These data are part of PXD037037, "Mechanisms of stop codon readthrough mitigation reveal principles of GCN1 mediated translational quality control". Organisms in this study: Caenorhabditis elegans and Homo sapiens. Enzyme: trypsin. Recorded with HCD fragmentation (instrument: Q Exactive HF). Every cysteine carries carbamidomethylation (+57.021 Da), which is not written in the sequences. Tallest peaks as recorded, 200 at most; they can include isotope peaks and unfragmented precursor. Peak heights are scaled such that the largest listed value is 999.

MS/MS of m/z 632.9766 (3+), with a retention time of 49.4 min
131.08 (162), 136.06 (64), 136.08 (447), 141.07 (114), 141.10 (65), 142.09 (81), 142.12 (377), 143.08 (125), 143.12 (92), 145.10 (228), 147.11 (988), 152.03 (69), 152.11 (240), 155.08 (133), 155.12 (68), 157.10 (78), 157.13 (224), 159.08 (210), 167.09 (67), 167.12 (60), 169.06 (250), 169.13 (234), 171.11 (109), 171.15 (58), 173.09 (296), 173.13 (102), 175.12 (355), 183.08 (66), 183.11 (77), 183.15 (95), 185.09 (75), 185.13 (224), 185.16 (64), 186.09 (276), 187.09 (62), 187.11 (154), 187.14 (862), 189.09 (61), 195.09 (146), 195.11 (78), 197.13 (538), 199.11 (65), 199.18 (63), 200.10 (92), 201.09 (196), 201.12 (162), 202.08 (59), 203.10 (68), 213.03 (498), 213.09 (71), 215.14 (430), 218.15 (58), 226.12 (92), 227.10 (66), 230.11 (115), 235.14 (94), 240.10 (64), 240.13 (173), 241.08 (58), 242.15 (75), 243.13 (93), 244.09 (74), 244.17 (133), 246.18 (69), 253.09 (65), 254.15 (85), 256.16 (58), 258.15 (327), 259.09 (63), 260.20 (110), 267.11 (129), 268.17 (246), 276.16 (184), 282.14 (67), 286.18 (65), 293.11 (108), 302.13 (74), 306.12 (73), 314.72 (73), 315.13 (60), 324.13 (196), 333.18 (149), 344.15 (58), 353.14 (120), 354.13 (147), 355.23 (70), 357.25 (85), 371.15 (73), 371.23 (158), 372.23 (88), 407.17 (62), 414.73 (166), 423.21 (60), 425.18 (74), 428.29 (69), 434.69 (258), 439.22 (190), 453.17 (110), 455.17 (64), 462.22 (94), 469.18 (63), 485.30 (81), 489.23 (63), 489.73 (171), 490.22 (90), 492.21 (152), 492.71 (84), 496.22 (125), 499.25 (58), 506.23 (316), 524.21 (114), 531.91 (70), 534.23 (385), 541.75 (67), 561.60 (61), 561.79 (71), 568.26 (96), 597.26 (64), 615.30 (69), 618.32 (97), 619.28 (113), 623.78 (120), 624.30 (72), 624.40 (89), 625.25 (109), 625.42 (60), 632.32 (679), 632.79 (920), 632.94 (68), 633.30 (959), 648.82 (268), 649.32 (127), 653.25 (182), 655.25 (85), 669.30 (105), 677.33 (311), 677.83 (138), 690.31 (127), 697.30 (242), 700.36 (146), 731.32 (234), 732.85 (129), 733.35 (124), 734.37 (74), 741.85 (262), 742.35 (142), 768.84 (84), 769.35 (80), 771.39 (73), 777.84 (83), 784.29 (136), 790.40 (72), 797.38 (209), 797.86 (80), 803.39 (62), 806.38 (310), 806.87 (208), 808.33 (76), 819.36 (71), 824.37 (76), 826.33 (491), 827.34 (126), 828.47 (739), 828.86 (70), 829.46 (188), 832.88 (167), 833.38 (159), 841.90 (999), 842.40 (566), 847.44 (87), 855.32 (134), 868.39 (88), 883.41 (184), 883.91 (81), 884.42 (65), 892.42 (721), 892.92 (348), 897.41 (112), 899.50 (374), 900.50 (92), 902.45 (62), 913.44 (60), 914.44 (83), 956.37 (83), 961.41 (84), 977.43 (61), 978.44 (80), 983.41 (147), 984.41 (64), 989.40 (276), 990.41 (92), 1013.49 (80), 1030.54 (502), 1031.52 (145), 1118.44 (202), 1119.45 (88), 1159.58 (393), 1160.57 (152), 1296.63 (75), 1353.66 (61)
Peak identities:
m/z 147.11: y1
m/z 276.16: y2
m/z 333.18: y3
m/z 167.09: y3(2+)
m/z 462.22: y4
m/z 618.32: y5
m/z 828.47: y7
m/z 414.73: y7(2+)
m/z 899.50: y8
m/z 1030.54: y9
m/z 1159.58: y10
m/z 1296.63: y11
m/z 648.82: y11(2+)
m/z 1353.66: y12
m/z 677.33: y12(2+)
m/z 741.85: y13(2+)
m/z 806.38: y14(2+)
m/z 841.90: y15(2+)
m/z 561.60: y15(3+)
m/z 892.42: y16(2+)
m/z 215.14: b2
m/z 286.18: b3
m/z 258.15: y2-H2O
m/z 732.85: y13-H2O(2+)
m/z 797.38: y14-H2O(2+)
m/z 797.86: y14-NH3(2+)
m/z 832.88: y15-H2O(2+)
m/z 883.41: y16-H2O(2+)
m/z 197.13: b2-H2O
m/z 268.17: b3-H2O
m/z 187.14: a2
m/z 145.10: int(TA-CO)
m/z 155.08: int(TA-H2O)
m/z 173.09: int(TA)
m/z 183.08: int(AE-H2O)
m/z 195.09: int(GH)
m/z 201.09: int(AE)
m/z 241.08: int(EE-H2O)
m/z 259.09: int(EE)
m/z 267.11: int(HE)
m/z 302.13: int(TAE)
m/z 306.12: int(EGH-H2O)
m/z 324.13: int(EGH)
m/z 453.17: int(EEGH)
m/z 455.17: int(GHEM)
m/z 469.18: int(HEMA)
m/z 649.32: y11(2+) 13C
m/z 733.35: y13-H2O(2+) 13C
m/z 742.35: y13(2+) 13C
m/z 806.87: y14(2+) 13C
m/z 829.46: y7 13C
m/z 833.38: y15-H2O(2+) 13C
m/z 842.40: y15(2+) 13C
m/z 883.91: y16-H2O(2+) 13C
m/z 884.42: y16-H2O(2+) 13C2
m/z 892.92: y16(2+) 13C
m/z 900.50: y8 13C
m/z 1160.57: y10 13C
Call: LTAEEGHEMAPLREGEK
Confidence in the match: 99%
Other candidates: -
Mods: none
Formula: C79H129N23O29S
Precursor mass error: +1.7 ppm
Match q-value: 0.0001
Source protein: Uncharacterized transporter slc-17.2 (C38C10.2, Q03567)
Location: 471-487
Order taken from the database: P11-L12